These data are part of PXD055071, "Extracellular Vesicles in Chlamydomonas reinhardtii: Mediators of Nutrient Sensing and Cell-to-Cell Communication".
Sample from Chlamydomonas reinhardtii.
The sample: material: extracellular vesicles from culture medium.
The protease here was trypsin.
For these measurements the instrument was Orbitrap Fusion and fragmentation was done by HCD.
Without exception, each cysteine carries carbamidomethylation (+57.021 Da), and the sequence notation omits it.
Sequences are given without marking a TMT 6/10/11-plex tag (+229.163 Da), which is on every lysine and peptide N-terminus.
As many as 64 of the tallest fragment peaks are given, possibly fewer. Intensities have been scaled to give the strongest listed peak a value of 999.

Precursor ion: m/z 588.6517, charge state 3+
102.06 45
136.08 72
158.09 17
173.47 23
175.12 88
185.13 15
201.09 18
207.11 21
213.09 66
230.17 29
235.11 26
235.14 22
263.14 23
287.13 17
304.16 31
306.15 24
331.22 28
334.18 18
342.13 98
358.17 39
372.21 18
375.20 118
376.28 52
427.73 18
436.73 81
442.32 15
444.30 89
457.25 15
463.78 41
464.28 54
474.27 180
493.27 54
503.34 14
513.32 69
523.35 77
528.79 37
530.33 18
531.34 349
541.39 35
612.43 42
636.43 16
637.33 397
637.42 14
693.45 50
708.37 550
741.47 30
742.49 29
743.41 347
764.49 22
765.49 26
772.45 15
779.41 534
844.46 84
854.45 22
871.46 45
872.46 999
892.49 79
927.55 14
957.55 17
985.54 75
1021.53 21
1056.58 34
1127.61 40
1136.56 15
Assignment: TISPDELAAYVAER, high, 99%
Modified residues: only the fixed ones
Monoisotopic mass: 1762.9304 Da
Bonds covered: 13 of 13
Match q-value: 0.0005
Source protein: Peptidase S8/S53 domain-containing protein (CHLRE_16g685250v5, A0A2K3CUS3)
Taxon: Chlamydomonas reinhardtii
Neutral mass: 1762.933 Da
Stretches of unproven order: none
Marked peaks:
102.06	immonium E
136.08	immonium Y
158.09	y1-NH3
175.12	y1
185.13	internal-LA
201.09	internal-AE
207.11	internal-AY-CO
213.09	internal-PD
230.17	tag ion
235.11	internal-AY
235.14	internal-YV-CO
263.14	internal-YV
287.13	y2-NH3
304.16	y2
306.15	internal-AAY
331.22	b1
334.18	internal-AYV
342.13	internal-PDE
358.17	y3-NH3
375.20	y3
444.30	b2
457.25	y4-NH3
474.27	y4
503.34	a3
513.32	b3-H2O
531.34	b3
637.33	y5
708.37	y6
743.41	b5
779.41	y7
844.46	a6
854.45	b6-H2O
872.46	b6
892.49	y8
957.55	a7
985.54	b7
1021.53	y9
1056.58	b8
1127.61	b9
1136.56	y10